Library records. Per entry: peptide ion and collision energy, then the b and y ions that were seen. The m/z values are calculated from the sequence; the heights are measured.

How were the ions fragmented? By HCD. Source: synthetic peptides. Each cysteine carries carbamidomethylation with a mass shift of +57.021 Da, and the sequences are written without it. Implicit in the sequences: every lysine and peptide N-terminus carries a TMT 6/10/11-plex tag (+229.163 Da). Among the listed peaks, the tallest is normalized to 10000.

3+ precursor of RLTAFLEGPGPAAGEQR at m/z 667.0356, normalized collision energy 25
175.1190 (700) [y1]; 193.6393 (100) [b1 2+]; 250.1813 (100) [b2 2+]; 300.7052 (200) [b3 2+];
303.1775 (4800) [y2]; 336.2237 (300) [b4 2+]; 364.6879 (3301) [y7 2+]; 386.2713 (100) [b1];
393.1987 (600) [y8 2+]; 409.7579 (1300) [b5 2+]; 432.2201 (200) [y3]; 441.7250 (8501) [y9 2+];
466.3000 (3101) [b6 2+]; 470.2358 (5400) [y10 2+]; 489.2416 (1600) [y4]; 530.8213 (10000) [b7 2+];
534.7571 (700) [y11 2+]; 559.3320 (7700) [b8 2+]; 560.2787 (1200) [y5]; 591.2991 (300) [y12 2+];
607.8584 (1500) [b9 2+]; 631.3158 (700) [y6]; 636.3691 (6001) [b10 2+]; 671.4402 (100) [b4];
684.8955 (300) [b11 2+]; 720.4141 (1400) [b12 2+]; 728.3686 (3401) [y7]; 755.9326 (1100) [b13 2+];
784.4434 (400) [b14 2+]; 785.3900 (1899) [y8]; 818.5086 (500) [b5]; 848.9647 (4700) [b15 2+];
882.4428 (2700) [y9]; 912.9939 (700) [b16 2+]; 931.5927 (900) [b6]; 939.4643 (3401) [y10];
1060.6353 (2600) [b7]; 1068.5068 (1000) [y11]; 1117.6567 (2500) [b8]; 1181.5909 (200) [y12];
1271.7310 (500) [b10]

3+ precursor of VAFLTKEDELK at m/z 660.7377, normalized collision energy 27
329.2386 (2000) [b1]; 376.2757 (900) [y1]; 400.2757 (800) [b2]; 489.3598 (700) [y2];
547.3442 (500) [b3]; 559.8705 (900) [b6 2+]; 610.3685 (600) [y6 2+]; 618.4024 (4099) [y3];
624.3918 (1899) [b7 2+]; 681.9053 (10000) [b8 2+]; 717.4344 (600) [y8 2+]; 733.4293 (500) [y4];
746.4266 (1300) [b9 2+]; 790.9686 (1300) [y9 2+]; 802.9686 (700) [b10 2+]; 826.4872 (2900) [y10 2+]

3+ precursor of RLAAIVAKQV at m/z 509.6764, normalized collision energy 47
118.0863 (800) [y1]; 193.6393 (2800) [b1 2+]; 246.1448 (400) [y2]; 250.1813 (900) [b2 2+];
285.6999 (3501) [b3 2+]; 321.2184 (7402) [b4 2+]; 377.7605 (5098) [b5 2+]; 386.2713 (5098) [b1];
427.2947 (3501) [b6 2+]; 462.8132 (1500) [b7 2+]; 499.3554 (700) [b2]; 570.3925 (3601) [b3];
603.4027 (3701) [y3]; 641.4296 (10000) [b4]; 674.4398 (5298) [y4]; 754.5137 (4900) [b5];
773.5082 (1600) [y5]; 853.5821 (1801) [b6]; 886.5923 (200) [y6]; 924.6192 (1700) [b7]

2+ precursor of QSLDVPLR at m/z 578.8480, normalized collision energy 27
175.1190 (1500) [y1]; 358.2288 (700) [b1]; 385.2558 (600) [y3]; 445.2608 (200) [b2];
484.3242 (10000) [y4]; 558.3448 (300) [b3]; 599.3511 (100) [y5]; 673.3718 (9600) [b4];
712.4352 (100) [y6]; 772.4402 (1500) [b5]; 799.4672 (500) [y7]; 869.4930 (100) [b6];
982.5771 (600) [b7]

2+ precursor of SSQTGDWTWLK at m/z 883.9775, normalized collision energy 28
317.2022 (1700) [b1]; 376.2757 (6001) [y1]; 404.2343 (1100) [b2]; 489.3598 (3000) [y2];
532.2928 (1700) [b3]; 633.3405 (1700) [b4]; 675.4391 (2700) [y3]; 690.3620 (500) [b5];
776.4868 (1700) [y4]; 805.3889 (10000) [b6]; 962.5661 (7100) [y5]; 991.4683 (1400) [b7];
1077.5930 (400) [y6]; 1092.5159 (2000) [b8]; 1134.6145 (1200) [y7]; 1235.6622 (1500) [y8];
1278.5952 (1500) [b9]; 1363.7208 (300) [y9]; 1391.6793 (1700) [b10]; 1450.7528 (700) [y10]

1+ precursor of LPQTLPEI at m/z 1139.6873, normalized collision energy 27
343.2543 (2600) [b1]; 358.1973 (800) [y3]; 440.3070 (200) [b2]; 471.2813 (200) [y4];
568.3656 (900) [b3]; 669.4133 (2600) [b4]; 782.4974 (10000) [b5]; 797.4404 (3799) [y7];
879.5501 (100) [b6]; 1008.5927 (700) [b7]

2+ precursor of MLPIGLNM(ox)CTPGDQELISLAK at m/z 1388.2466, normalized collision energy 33
361.2107 (5625) [b1]; 376.2757 (6499) [y1]; 447.3128 (5376) [y2]; 474.2948 (10000) [b2];
560.3969 (2375) [y3]; 571.3475 (875) [b3]; 647.4290 (7124) [y4]; 684.4316 (3501) [b4];
741.4531 (1625) [b5]; 760.5130 (2125) [y5]; 854.5371 (1875) [b6]; 873.5970 (1500) [y6];
968.5800 (1250) [b7]; 1002.6396 (750) [y7]; 1115.6155 (375) [b8]; 1130.6982 (2749) [y8];
1151.6029 (250) [y19 2+]; 1275.6461 (375) [b9]; 1302.7467 (375) [y10]; 1376.6937 (750) [b10];
1399.7994 (2749) [y11]; 1500.8470 (375) [y12]; 1660.8777 (250) [y13]

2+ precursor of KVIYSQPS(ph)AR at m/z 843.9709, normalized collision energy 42
175.1190 (7998) [y1]; 246.1561 (3899) [y2]; 525.3416 (3501) [b5 2+]; 587.4281 (10000) [b1];
589.3709 (3301) [b6 2+]; 686.4965 (5298) [b2]; 799.5806 (4199) [b3]; 962.6439 (2700) [b4];
1049.6759 (1899) [b5]; 1177.7345 (2000) [b6]

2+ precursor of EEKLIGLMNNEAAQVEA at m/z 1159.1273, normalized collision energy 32
219.0975 (200) [y2]; 318.1660 (500) [y3]; 359.2128 (500) [b1]; 446.2245 (400) [y4];
488.2554 (600) [b2]; 517.2617 (200) [y5]; 686.9174 (1100) [b8 2+]; 743.9388 (1200) [b9 2+];
800.9603 (2400) [b10 2+]; 845.5133 (800) [b3]; 865.4816 (8198) [b11 2+]; 901.0001 (8701) [b12 2+];
936.5187 (9600) [b13 2+]; 958.5974 (1500) [b4]; 1000.5480 (10000) [b14 2+]; 1050.0822 (3101) [b15 2+];
1071.6814 (1899) [b5]; 1114.6035 (2000) [b16 2+]; 1128.7029 (700) [b6]; 1241.7870 (1000) [b7];
1372.8274 (600) [b8]; 1486.8704 (300) [b9]; 1600.9133 (100) [b10]; 1729.9559 (300) [b11];
1800.9930 (200) [b12]

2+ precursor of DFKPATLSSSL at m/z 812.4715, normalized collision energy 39
132.1019 (1300) [y1]; 219.1339 (3000) [y2]; 306.1660 (400) [y3]; 345.1971 (10000) [b1];
393.1980 (200) [y4]; 492.2656 (3601) [b2]; 509.3103 (9302) [b5 2+]; 559.8342 (9702) [b6 2+];
616.3762 (3999) [b7 2+]; 659.8922 (3301) [b8 2+]; 703.4082 (1000) [b9 2+]; 746.9242 (400) [b10 2+];
775.4196 (600) [y8]; 849.5234 (2500) [b3]; 1017.6133 (400) [b5]; 1118.6610 (500) [b6];
1279.7460 (200) [y10]

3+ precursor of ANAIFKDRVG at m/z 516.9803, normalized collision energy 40
175.1077 (500) [y2]; 301.2073 (1801) [b1]; 331.2088 (9399) [y3]; 402.2505 (600) [y5 2+];
415.2502 (4700) [b2]; 446.2358 (800) [y4]; 475.7847 (700) [y6 2+]; 486.2874 (10000) [b3];
532.3267 (600) [y7 2+]; 552.3525 (1801) [b6 2+]; 567.8453 (1100) [y8 2+]; 599.3714 (3999) [b4];
609.8660 (7100) [b7 2+]; 624.8668 (2200) [y9 2+]; 746.4398 (900) [b5]; 803.4937 (500) [y5];
950.5621 (1600) [y6]